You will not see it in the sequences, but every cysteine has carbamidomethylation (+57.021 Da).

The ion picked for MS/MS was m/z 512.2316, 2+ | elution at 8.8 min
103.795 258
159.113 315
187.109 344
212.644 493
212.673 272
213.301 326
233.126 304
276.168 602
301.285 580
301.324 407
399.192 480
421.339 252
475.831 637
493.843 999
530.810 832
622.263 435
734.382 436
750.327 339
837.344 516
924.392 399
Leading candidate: VSSQCADTR
Probability: 99%
Elemental formula: C38H66N14O17S; Calculated monoisotopic mass: 1022.4451 Da; Neutral mass: 1022.449 Da
Peaks accounted for:
m/z 159.113: a2
m/z 187.109: b2
m/z 276.168: y2
m/z 622.263: y5
m/z 750.327: y6
m/z 837.344: y7
m/z 924.392: y8

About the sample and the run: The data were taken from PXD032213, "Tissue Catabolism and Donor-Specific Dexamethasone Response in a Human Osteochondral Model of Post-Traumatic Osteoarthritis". The sample is from Homo sapiens. Sample conditions: material: explant culture medium; clinical group: normal (Collins grade 0-1); treatment: mechanical injury + TNF-alpha/IL-6/sIL-6R; dose: 60% strain impact; 25 ng/mL TNF-alpha + 50 ng/mL IL-6 + 250 ng/mL sIL-6R; time: pooled medium days 3-21; medium: low-glucose phenol red-free DMEM. Cleaved with trypsin. The peptide ions were fragmented by HCD; the mass spectrometer was Q Exactive HF-X.